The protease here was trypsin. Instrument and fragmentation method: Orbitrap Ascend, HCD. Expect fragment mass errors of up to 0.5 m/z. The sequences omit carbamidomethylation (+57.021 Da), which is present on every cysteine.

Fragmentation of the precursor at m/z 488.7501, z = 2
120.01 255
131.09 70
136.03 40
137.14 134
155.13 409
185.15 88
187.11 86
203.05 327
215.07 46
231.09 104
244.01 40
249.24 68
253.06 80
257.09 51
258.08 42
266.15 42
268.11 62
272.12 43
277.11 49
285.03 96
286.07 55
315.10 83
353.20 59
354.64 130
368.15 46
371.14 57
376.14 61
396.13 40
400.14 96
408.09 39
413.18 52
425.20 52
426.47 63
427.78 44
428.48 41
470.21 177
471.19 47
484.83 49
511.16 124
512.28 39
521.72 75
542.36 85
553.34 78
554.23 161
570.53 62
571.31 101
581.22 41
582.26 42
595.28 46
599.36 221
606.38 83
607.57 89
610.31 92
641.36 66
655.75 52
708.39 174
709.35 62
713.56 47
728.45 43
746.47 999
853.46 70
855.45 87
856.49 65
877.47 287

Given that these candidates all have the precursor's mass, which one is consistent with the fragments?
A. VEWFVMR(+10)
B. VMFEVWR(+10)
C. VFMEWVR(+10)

Choice B, VMFEVWR(+10).

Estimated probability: 99%
What each peak is:
185.15,y1 +R(+10)
371.14,y2 +W
470.21,y3 +V
599.36,y4 +E
746.47,y5 +F
877.47,y6 +M
231.09,b2 +VM
606.38,b5 +FEV
353.20,y2-H2O
728.45,y5-H2O
203.05,a2
120.01,imm. F
471.19,y3 M+1